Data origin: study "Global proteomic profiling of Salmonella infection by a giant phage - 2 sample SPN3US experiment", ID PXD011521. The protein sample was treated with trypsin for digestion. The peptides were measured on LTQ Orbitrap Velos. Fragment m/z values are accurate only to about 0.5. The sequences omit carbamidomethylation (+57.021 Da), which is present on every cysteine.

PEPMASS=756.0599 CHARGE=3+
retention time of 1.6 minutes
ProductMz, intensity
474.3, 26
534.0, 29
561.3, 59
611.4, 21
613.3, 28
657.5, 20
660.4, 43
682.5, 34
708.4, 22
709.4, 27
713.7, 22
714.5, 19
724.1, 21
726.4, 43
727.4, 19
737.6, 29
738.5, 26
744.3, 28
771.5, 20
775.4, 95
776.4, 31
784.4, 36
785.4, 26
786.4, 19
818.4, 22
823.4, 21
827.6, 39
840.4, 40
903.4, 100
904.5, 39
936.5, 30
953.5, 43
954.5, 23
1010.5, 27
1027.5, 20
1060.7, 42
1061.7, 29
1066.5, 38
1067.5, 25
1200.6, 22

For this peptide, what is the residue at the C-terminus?
K, lysine.

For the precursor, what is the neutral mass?
2265.158 Da, where the mass equals 3 times (m/z − 1.00728).

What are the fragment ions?
y4 = 474.3, y9^2 = 534.0, y5 = 561.3, b6 = 613.3, y11^2 = 657.5, y6 = 660.4, b12^2 = 682.5, b7-18 = 708.4, b7-17 = 709.4, y12^2 = 713.7, b7 = 726.4, b7 13C = 727.4, y7 = 775.4, y7 13C = 776.4, y14-18^2 = 818.4, b8-17 = 823.4, y14^2 = 827.6, b8 = 840.4, y8 = 903.4, y8 13C = 904.5, b9-17 = 936.5, b9 = 953.5, b10 = 1010.5, b19^2 = 1060.7, y9 = 1066.5, y9 13C = 1067.5, b11 = 1200.6

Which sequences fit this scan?
#1 LTGNNLLNLGW(kyn)YQDVSDVLK (prob. 90%)

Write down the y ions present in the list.
y4, y5, y6, y7, y8, y9, y11, y12 and y14.

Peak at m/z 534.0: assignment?
Ion: y9^2. m/z: 534.0. Corresponds to the last 9 residues (YQDVSDVLK), charge 2+.

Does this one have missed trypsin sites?
It has none.

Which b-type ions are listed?
b6, b7, b8, b9, b10, b11, b12 and b19.